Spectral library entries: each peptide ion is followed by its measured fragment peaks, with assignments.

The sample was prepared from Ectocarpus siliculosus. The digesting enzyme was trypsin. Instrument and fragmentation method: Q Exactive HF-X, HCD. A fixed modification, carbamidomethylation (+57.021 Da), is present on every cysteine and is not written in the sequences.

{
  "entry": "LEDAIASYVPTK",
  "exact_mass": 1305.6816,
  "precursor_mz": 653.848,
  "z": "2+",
  "data": [[102.0555,11,"imm(E)"],[102.0917,6],[104.0535,4],[110.0717,12],[120.0810,20],[123.1171,28],[129.1025,20,"y1-H2O"],[130.0865,8,"y1-NH3"],[136.0757,22,"imm(Y)"],[143.0942,7],[147.1129,21,"y1"],[157.1335,7,"int. AI-CO"],[159.0919,6],[166.1589,7],[171.1127,5,"int. PT-CO"],[173.1288,10],[175.1194,11],[183.1491,5],[184.1331,6],[185.1286,9,"int. AI"],[187.0717,5,"int. DA"],[187.1445,5],[197.1284,5,"int. VP"],[199.1080,7,"int. PT"],[201.1235,10],[202.1075,43],[215.1392,57,"a2"],[233.1653,7],[243.1338,38,"b2"],[244.1655,5],[245.0762,5,"int. ED"],[248.1605,7,"y2"],[251.1500,6],[272.1662,5],[284.1862,13],[284.6833,12],[300.1561,10,"int. DAI"],[304.1293,5,"int. ASY-H2O"],[316.1140,11,"int. EDA"],[322.1404,7,"int. ASY"],[325.7220,7],[327.1985,6],[330.1657,8,"a3"],[345.2132,100,"y3"],[358.1607,35,"b3"],[367.2593,4],[401.2028,10,"a4"],[421.2090,5,"int. ASYV"],[426.2746,7,"y4-H2O"],[429.1970,25,"b4"],[444.2823,10,"y4"],[485.2862,12],[514.2901,5],[526.3282,4],[567.3672,5],[603.2751,5],[694.3787,13,"y6"],[765.4147,35,"y7"],[768.4645,5],[876.4321,5],[877.4243,8],[878.5007,12,"y8"],[949.5333,6,"y9"],[1064.5632,16,"y10"]]
}
ID confidence: 0.99

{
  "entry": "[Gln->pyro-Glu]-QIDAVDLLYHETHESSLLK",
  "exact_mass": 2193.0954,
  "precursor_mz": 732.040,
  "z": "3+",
  "data": [[159.0767,11,"int. DA-CO"],[169.0976,5],[171.1132,4,"int. AV"],[175.1192,8],[187.0714,11,"int. DA"],[197.1284,55,"a2"],[201.1236,10,"int. SL"],[225.1233,32,"b2"],[229.1182,19,"int. ID"],[240.1344,5],[260.1967,16,"y2"],[286.1392,11,"int. DAV"],[301.1282,7,"int. YH"],[312.1538,5,"a3"],[328.1858,8,"int. VDL"],[340.1500,100,"b3"],[342.2019,13,"int. DLL"],[383.1926,32,"a4"],[401.1647,8,"int. DAVD"],[411.1869,73,"b4"],[460.3149,4,"y4"],[464.2511,7],[482.2616,9,"a5"],[510.2549,13,"b5"],[547.3462,10,"y5"],[555.3267,6],[590.8013,32,"y10++"],[625.2834,9,"b6"],[642.3251,5],[646.3486,5],[647.7889,10],[656.7951,7],[672.3330,34,"y11++"],[676.3853,10,"y6"],[697.3193,5],[699.3399,5],[701.4344,6],[704.3307,8],[718.4029,9],[723.4174,6],[728.8754,26,"y12++"],[741.4219,9],[759.4371,5],[771.3682,5],[785.4172,27,"y13++"],[813.4446,10,"y7"],[830.4750,5],[833.9232,7,"y14-H2O++"],[834.4287,9,"b8-NH3"],[842.9304,96,"y14++"],[892.4652,38,"y15++"],[909.5107,5],[914.4911,17,"y8"],[927.9849,13,"y16++"],[929.5247,8],[945.5353,8],[985.4983,11,"y17++"],[993.5137,6],[1043.5352,22,"y9"],[1092.6086,6],[1180.5934,23,"y10"],[1239.6796,6],[1343.6576,14,"y11"],[1435.7963,10]]
}
ID confidence: 0.99